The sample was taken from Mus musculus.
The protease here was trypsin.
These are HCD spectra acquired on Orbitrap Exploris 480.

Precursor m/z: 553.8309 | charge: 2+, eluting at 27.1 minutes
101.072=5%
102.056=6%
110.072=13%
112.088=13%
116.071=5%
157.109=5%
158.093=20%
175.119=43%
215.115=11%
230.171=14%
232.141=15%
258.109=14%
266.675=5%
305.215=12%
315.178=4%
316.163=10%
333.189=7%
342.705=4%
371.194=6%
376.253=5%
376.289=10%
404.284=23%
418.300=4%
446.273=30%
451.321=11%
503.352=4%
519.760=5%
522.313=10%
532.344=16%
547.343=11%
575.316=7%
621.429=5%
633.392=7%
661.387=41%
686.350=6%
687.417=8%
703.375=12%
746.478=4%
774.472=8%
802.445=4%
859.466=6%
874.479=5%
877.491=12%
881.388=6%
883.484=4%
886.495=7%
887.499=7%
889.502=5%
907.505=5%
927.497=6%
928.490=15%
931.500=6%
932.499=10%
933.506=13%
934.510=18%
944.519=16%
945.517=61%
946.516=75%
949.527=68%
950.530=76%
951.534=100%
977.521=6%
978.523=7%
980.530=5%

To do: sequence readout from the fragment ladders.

Given a precursor m/z of 553.8309 and a charge of 2+, the neutral mass equals 1105.647 Da.

Reading the y ions from the C-terminus, with water plus a proton (19.018) as the start:
y1 175.119: +156.101 = R
y2 232.141: +57.022 = G
y3 333.189: +101.048 = T
y4 446.273: +113.084 = L/I
y5 575.316: +129.043 = E
y6 703.375: +128.059 = Q
The last y ion falls 403.28 short of MH+, which corresponds to V with the terminal +304.21

The b ladder begins at 1.007 (a proton) and is read from the N-terminus:
b1 404.284: +403.277 = V with the terminal +304.21
b2 532.344: +128.060 = Q
b3 661.387: +129.043 = E
b4 774.472: +113.085 = L/I
From the last b ion to the whole peptide (MH+ - H2O): 314.17 = an unresolved gap

The peptide [+304.2071]-VQELTGR is the match, with a theoretical mass of 1105.642 Da. Telling L from I takes more than these masses.

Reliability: 99%
Peak annotations: imm Q (101.072), imm E (102.056), imm R-NH3 (112.088), y1-H2O (157.109), y1-NH3 (158.093), y1 (175.119), y2-NH3 (215.115), y2 (232.141), cleaved tag (305.215), y3-H2O (315.178), y3-NH3 (316.163), y3 (333.189), internal QEL (371.194), a1 (376.289), b1 (404.284), y4 (446.273), b2 (532.344), y5 (575.316), a3 (633.392), b3 (661.387), y6-NH3 (686.350), y6 (703.375), a4 (746.478), b4 (774.472)